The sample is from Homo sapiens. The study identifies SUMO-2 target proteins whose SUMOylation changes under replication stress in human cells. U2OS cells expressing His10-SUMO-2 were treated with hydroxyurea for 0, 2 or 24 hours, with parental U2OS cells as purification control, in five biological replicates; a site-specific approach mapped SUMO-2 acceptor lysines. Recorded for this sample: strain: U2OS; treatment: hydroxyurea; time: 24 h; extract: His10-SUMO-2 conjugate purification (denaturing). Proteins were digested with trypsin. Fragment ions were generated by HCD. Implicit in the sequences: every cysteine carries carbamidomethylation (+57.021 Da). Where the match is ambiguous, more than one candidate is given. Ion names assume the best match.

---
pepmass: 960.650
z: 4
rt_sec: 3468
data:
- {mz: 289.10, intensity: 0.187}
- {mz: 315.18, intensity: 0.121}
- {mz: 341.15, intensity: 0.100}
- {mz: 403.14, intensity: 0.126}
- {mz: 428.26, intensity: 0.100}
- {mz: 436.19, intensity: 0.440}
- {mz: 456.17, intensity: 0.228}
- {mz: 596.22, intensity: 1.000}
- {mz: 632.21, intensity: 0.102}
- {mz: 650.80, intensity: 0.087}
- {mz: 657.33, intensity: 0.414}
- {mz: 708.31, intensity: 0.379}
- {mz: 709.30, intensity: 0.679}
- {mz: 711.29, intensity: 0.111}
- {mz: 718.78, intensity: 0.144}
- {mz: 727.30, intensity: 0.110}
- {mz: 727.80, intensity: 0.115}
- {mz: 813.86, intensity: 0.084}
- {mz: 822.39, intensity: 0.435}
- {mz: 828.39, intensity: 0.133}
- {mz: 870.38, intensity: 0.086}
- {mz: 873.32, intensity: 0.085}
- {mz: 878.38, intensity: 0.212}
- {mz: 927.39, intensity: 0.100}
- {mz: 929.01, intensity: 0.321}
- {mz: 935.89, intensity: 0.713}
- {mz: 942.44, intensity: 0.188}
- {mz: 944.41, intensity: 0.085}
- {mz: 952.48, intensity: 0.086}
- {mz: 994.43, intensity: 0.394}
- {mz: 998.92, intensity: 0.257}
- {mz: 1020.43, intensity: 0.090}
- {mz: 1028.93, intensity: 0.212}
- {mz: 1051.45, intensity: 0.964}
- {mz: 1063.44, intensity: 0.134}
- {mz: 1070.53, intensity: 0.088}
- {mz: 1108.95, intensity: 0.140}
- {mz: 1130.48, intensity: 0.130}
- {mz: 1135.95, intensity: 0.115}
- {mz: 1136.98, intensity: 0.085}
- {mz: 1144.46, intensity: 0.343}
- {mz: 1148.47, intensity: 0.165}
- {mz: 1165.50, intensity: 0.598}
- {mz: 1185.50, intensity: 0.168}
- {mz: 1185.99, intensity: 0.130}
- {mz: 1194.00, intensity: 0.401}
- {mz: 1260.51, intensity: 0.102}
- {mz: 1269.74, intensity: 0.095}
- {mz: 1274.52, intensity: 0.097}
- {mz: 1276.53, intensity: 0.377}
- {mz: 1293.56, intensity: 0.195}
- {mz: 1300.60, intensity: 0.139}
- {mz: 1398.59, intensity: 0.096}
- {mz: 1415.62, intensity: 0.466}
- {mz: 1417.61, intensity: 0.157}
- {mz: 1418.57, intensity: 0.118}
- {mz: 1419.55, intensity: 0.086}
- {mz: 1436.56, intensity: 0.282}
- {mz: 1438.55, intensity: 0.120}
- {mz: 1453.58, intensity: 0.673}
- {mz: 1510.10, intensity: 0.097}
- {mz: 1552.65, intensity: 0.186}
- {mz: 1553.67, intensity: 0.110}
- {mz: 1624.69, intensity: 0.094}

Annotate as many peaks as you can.
  436.19 y3 +CEK
  596.22 y4 +C
  709.30 y5 +L
  822.39 y6 +L
  994.43 y8 +GD
  1051.45 y9 +G
  1165.50 y10 +N
  1293.56 y11 +Q
  1453.58 y12 +C
  727.30 y12 2+
  1552.65 y13 +V
  315.18 b3 +SAR
  428.26 b4 +I
  657.33 b7 +GGD
  828.39 b9 +GN
  942.44 b10 +N
  1070.53 b11 +K
  1300.60 b13 +DD
  650.80 b13 2+
  1415.62 b14 +D
  708.31 b14 2+
  813.86 b16 2+ +PN
  878.38 b17 2+ +E
  935.89 b18 2+ +D
  1028.93 b19 2+ +W
  1108.95 b20 2+ +C
  1144.46 b21 2+ +A
  1194.00 b22 2+ +V
  1148.47 y10-NH3
  1276.53 y11-NH3
  1436.56 y12-NH3
  718.78 y12-NH3 2+
  1398.59 b14-NH3
  927.39 b18-NH3 2+
  1020.43 b19-NH3 2+
  1135.95 b21-NH3 2+
  289.10 int(CQ)
  341.15 int(PNE)
  403.14 int(CQN)
  456.17 int(DPNE)
  727.80 y12 2+ 13C

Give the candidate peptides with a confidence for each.
1. SARIGGDGNNKDDDPNEDWCAVCQNGGDLLCCEK	0.99

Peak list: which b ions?
b3, b4, b7, b9, b10, b11, b13, b14, b16, b17, b18, b19, b20, b21 and b22.

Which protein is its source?
E3 ubiquitin-protein ligase TRIM33 (TRIM33, Q9UPN9), residues 871 to 904.